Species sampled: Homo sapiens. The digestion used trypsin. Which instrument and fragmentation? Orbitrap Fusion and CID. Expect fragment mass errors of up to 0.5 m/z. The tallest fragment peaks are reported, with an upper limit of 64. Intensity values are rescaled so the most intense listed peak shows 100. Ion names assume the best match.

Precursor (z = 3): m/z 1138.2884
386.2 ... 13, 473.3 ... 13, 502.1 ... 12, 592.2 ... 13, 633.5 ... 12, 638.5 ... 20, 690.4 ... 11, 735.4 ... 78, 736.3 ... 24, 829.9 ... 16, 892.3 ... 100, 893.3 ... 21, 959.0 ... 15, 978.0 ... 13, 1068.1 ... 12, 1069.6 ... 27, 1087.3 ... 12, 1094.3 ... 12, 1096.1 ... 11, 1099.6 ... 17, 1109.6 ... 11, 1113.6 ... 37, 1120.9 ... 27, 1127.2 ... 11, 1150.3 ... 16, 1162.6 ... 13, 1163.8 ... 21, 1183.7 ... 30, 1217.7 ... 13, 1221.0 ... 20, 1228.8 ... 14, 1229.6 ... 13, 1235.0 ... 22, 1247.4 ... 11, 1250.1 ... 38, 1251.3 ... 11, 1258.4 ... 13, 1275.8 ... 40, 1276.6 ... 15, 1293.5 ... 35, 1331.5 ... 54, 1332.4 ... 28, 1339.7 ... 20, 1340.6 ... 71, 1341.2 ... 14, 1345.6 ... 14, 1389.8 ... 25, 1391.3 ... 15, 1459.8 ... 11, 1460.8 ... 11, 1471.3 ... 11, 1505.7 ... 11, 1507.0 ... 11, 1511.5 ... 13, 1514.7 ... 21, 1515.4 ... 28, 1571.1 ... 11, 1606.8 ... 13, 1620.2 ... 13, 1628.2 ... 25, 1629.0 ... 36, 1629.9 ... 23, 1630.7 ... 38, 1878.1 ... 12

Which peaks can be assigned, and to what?
mz,ion
386.2,b2
473.3,b3
502.1,y4
638.5,b10++ or y16+++
735.4,b5
736.3,b5 M+1
892.3,y15++
978.0,b16++
1069.6,y18++ or y9-H2O
1162.6,b9
1163.8,b19++
1183.7,y20++
1275.8,y22++ or b10
1339.7,y23++
1345.6,y11
1507.0,b25++
1514.7,y26++
1620.2,b27++
1630.7,b13

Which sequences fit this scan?
[+229.1629]-GVSFDQANNLLIEPARIEEEELTLTILR
ID confidence: firm

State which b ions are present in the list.
b2, b3, b5, b9, b13, b16, b19, b25 and b27.

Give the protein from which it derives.
Protein scribble homolog (SCRIB, Q14160), residues 706 to 733.

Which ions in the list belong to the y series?
y4, y11, y15, y20, y23 and y26.